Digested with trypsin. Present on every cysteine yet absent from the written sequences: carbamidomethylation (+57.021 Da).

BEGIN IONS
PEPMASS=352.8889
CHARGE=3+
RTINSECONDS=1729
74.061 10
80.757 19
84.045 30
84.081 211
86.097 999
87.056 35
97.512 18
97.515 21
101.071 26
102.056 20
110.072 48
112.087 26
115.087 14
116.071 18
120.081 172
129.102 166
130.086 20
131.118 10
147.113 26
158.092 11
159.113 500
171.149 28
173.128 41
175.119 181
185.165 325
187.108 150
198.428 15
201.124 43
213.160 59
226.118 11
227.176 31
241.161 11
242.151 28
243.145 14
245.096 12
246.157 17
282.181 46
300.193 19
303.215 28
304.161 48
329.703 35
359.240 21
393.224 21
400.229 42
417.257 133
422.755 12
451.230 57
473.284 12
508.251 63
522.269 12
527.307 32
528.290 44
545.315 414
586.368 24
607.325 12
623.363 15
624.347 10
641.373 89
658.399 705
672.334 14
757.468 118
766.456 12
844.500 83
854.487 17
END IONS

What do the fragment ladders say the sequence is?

The precursor at m/z 352.8889, charge 3+, has a neutral mass of 1055.645 Da.

Stepping through the y ions from the C-terminus, beginning from water plus a proton (19.018):
y1 175.119: +156.101 = R
y2 303.215: +128.096 = K
y3 417.257: +114.042 = N
y4 545.315: +128.058 = Q
y5 658.399: +113.084 = L/I
y6 757.468: +99.069 = V
y7 844.500: +87.032 = S
Spacing between the final y ion and MH+: 212.15 = a gap that may be L/I + V (this step gives no order)

Reading from the N-terminal end, the b series starts at a proton (1.007):
b2 213.160: +212.153 = a gap that may be L/I + V (this step gives no order)
b3 300.193: +87.033 = S

The steps fix (212.153 Da)SVLQNKR, where a mass stands for residues that they leave open. Any L could be I.

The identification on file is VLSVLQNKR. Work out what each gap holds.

212.153 Da is VL, whose residues add up to 212.152.
The whole peptide comes to 1055.645 Da, against 1055.645 measured.

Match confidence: 99%
Peaks accounted for:
m/z 84.05: imm. Q-NH3
m/z 84.08: imm. K-NH3
m/z 86.10: imm. L/I
m/z 87.06: imm. N
m/z 101.07: imm. Q
m/z 112.09: imm. R-NH3
m/z 158.09: y1-NH3
m/z 159.11: int(SV-CO)
m/z 173.13: int(LS-CO)
m/z 175.12: y1
m/z 185.17: a2
m/z 187.11: int(SV)
m/z 201.12: int(LS)
m/z 213.16: b2
m/z 242.15: int(LQ)
m/z 243.15: int(NK)
m/z 282.18: b3-H2O
m/z 300.19: b3
m/z 303.22: y2
m/z 329.70: y5++
m/z 400.23: y3-NH3
m/z 417.26: y3
m/z 422.76: y7++
m/z 527.31: y4-H2O
m/z 528.29: y4-NH3
m/z 545.32: y4
m/z 641.37: y5-NH3
m/z 658.40: y5
m/z 757.47: y6
m/z 844.50: y7